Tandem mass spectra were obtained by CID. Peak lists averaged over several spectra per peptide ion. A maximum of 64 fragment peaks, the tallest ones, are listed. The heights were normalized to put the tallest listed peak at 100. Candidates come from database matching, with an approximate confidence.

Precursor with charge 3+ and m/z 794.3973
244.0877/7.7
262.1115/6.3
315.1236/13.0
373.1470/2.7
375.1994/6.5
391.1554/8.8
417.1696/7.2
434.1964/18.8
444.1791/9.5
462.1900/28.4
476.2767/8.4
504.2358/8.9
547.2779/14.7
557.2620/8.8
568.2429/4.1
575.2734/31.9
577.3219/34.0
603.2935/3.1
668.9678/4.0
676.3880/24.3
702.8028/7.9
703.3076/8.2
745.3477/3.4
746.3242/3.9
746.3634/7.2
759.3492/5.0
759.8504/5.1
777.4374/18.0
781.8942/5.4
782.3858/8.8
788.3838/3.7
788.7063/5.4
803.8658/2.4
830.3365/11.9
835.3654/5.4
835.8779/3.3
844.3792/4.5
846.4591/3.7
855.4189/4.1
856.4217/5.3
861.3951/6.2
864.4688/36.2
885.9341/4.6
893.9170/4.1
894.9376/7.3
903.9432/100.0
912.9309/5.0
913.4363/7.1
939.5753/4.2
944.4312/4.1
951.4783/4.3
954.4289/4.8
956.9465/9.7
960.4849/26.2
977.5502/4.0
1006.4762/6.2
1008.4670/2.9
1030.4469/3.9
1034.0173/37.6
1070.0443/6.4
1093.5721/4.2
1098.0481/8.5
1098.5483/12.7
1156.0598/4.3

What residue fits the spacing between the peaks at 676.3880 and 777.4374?
Observed difference: 101.0494. Matching residue: threonine (T). Residue mass: 101.0477.

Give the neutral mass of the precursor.
Using (m/z − 1.00728) × 3, the mass is 2380.170 Da.

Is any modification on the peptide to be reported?
Negative.

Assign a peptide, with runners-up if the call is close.
ADGAFIPFAHDFDISTVTTTVR
How sure: 99%

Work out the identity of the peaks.
y4 at 476.2767, y5 +T at 577.3219, y6 +V at 676.3880, y7 +T at 777.4374, y8 +S at 864.4688, y9 +I at 977.5502, y13^2 at 746.3634, y14^2 +A at 781.8942, y15^2 +F at 855.4189, y16^2 +P at 903.9432, y17^2 +I at 960.4849, y18^2 +F at 1034.0173, y20^2 +GA at 1098.0481, b3 +ADG at 244.0877, b4 +A at 315.1236, b5 +F at 462.1900, b6 +I at 575.2734, b13^2 at 702.8028, b14^2 +I at 759.3492, y8-H2O at 846.4591, y16-H2O^2 at 894.9376, y17-H2O^2 at 951.4783, b5-H2O at 444.1791, b6-H2O at 557.2620, b16-H2O^2 at 844.3792, b17-H2O^2 at 893.9170, b18-H2O^2 at 944.4312, a5 at 434.1964, a6 at 547.2779, precursor-H2O^3 at 788.3838, precursor-NH3^3 at 788.7063, internal DGAF at 391.1554, internal PFAHD at 568.2429, b13^2 isotope at 703.3076, b14^2 isotope at 759.8504, y14^2 isotope at 782.3858, y20^2 isotope at 1098.5483

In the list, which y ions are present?
y4, y5, y6, y7, y8, y9, y13, y14, y15, y16, y17, y18 and y20.

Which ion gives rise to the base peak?
The peak at m/z 903.9432 is y16^2: the last 16 residues (PFAHDFDISTVTTTVR), charge 2+.

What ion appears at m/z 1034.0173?
mz=1034.0173; ion=y18^2; description=the last 18 residues (FIPFAHDFDISTVTTTVR), charge 2+

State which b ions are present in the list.
b3, b4, b5, b6, b13 and b14.